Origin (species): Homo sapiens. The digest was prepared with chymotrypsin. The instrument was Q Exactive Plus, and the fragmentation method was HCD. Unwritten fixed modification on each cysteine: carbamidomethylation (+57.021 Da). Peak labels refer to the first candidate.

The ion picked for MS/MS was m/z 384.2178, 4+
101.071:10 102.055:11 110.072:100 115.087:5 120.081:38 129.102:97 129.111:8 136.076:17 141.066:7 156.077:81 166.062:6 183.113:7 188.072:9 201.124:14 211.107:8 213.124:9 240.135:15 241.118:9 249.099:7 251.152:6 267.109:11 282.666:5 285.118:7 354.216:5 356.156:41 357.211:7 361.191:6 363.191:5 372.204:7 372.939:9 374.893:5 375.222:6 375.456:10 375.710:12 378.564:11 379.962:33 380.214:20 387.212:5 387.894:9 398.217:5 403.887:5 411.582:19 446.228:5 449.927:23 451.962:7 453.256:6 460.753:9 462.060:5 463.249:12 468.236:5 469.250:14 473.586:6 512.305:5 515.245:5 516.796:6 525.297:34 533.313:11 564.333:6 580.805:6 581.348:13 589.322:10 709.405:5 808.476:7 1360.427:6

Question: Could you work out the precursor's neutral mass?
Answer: The value is 1532.842 Da, the product of (m/z − 1.00728) and 4.

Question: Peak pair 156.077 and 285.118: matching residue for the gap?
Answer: The distance between the peaks is 129.041, which fits the residue mass of glutamate (E), 129.043.

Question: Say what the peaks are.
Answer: [(156.08, "y1"), (285.12, "y2"), (356.16, "y3"), (525.30, "y9++"), (589.32, "y10++"), (469.25, "y12+++"), (357.21, "b3"), (533.31, "b9++"), (267.11, "y2-H2O"), (580.81, "y10-NH3++"), (240.14, "b2-H2O"), (241.12, "b2-NH3"), (460.75, "b8-NH3++"), (581.35, "b10-NH3++"), (379.96, "prec-NH3++++"), (453.26, "int. QPRA"), (101.07, "imm Q"), (102.06, "imm E"), (110.07, "imm H"), (129.11, "imm R"), (380.21, "prec-NH3++++ M+1")]

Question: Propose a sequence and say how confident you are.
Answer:
1) KEVQPRAQKIAEH: 0.99

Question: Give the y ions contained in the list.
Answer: y1, y2, y3, y9, y10 and y12.